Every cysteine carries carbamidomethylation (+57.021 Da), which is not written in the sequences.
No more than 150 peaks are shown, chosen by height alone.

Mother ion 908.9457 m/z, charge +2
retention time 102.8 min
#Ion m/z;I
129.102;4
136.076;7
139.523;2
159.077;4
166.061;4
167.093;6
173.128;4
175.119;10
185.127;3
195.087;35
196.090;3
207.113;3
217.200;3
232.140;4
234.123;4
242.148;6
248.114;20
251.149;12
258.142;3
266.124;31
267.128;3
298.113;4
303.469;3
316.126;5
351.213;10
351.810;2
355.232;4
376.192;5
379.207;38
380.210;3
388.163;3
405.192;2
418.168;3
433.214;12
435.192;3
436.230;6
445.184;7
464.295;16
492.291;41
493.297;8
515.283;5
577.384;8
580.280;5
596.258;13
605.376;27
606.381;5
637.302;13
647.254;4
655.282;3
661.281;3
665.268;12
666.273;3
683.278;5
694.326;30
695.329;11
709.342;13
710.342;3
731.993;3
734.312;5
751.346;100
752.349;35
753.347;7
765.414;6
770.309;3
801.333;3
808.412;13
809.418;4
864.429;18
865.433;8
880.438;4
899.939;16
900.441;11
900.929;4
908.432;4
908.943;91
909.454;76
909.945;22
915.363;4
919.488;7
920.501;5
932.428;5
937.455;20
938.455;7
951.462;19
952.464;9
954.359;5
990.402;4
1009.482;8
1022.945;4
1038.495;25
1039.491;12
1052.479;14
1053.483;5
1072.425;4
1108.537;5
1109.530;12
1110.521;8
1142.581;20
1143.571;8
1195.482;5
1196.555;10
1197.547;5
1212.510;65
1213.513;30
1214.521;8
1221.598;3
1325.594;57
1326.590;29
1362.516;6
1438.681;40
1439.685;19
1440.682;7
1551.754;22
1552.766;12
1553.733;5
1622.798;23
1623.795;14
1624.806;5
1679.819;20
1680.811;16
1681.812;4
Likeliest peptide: HGALLICDEVICGFGR
Confidence: 99%
Elemental formula: C78H125N23O23S2
Error: +0.5 ppm
Cleavages seen: 15 of 15
Measured neutral mass: 1815.877 Da
Ions assigned: 175.12: y1, 232.14: y2, 436.23: y4, 596.26: y5, 709.34: y6, 808.41: y7, 937.46: y8, 1052.48: y9, 1212.51: y10, 1325.59: y11, 1551.75: y13, 1622.80: y14, 1679.82: y15, 195.09: b2, 266.12: b3, 379.21: b4, 492.29: b5, 605.38: b6, 880.44: b8, 1009.48: b9, 1108.54: b10, 1438.68: b13, 1195.48: y10-NH3, 248.11: b3-H2O, 167.09: a2, 351.21: a4, 464.30: a5, 577.38: a6, 899.94: p-H2O^2, 908.94: p^2, 185.13: int(AL), 242.15: int(GAL), 355.23: int(GALL), 196.09: b2 13C, 267.13: b3 13C, 380.21: b4 13C, 493.30: b5 13C, 606.38: b6 13C, 710.34: y6 13C, 809.42: y7 13C, 900.44: p-H2O^2 13C, 938.46: y8 13C, 1053.48: y9 13C, 1213.51: y10 13C, 1214.52: y10 13C2, 1326.59: y11 13C, 1439.69: b13 13C, 1440.68: b13 13C2, 1552.77: y13 13C, 1623.80: y14 13C, 1624.81: y14 13C2, 1680.81: y15 13C, 1681.81: y15 13C2

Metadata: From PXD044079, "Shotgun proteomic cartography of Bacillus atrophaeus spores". Taxonomy: Bacillus atrophaeus ATCC 9372. Recorded for this sample: strain: ATCC 9372; material: spores; extract: SDS-PAGE single band, trypsin digest. Digest: trypsin. Spectra from Q Exactive HF.